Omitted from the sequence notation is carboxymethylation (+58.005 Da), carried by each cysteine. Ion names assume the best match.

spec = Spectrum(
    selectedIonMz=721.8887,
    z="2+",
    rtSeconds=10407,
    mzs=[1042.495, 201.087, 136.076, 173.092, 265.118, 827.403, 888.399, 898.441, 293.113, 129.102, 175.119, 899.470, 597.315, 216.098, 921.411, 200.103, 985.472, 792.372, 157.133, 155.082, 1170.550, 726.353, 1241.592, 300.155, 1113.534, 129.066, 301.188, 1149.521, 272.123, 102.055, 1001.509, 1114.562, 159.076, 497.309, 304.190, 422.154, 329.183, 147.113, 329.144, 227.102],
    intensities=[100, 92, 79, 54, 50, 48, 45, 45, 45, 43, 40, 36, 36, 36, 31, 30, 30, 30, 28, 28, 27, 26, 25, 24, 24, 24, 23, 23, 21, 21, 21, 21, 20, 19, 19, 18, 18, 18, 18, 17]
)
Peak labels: {"y1 +K": 147.113, "y9": 1001.509, "b2 +SA": 159.076, "b3 +G": 216.098, "b4 +L": 329.183, "y1-H2O": 129.102, "y3-H2O": 301.188}
Best candidate: SAGLLMVHTVDATK [fairly confident, 90%]
Calculated mass: 1441.7599 Da; Explained intensity: 13%; Cleavages seen: 5 of 13; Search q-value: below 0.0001; Protein: SH3 and multiple ankyrin repeat domains protein 2 isoform 1 (SHANK2, U3F2R7); Organism: Callithrix jacchus; Observed mass: 1441.763 Da

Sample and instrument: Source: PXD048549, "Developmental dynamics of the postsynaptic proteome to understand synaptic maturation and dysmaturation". Species listed for the study: Callithrix jacchus and Mus musculus. The sample: health: normal; time: adult; extract: postsynaptic density fraction. Enzyme used for proteolysis: trypsin. Fragmentation by HCD; spectra measured on Q Exactive HF-X.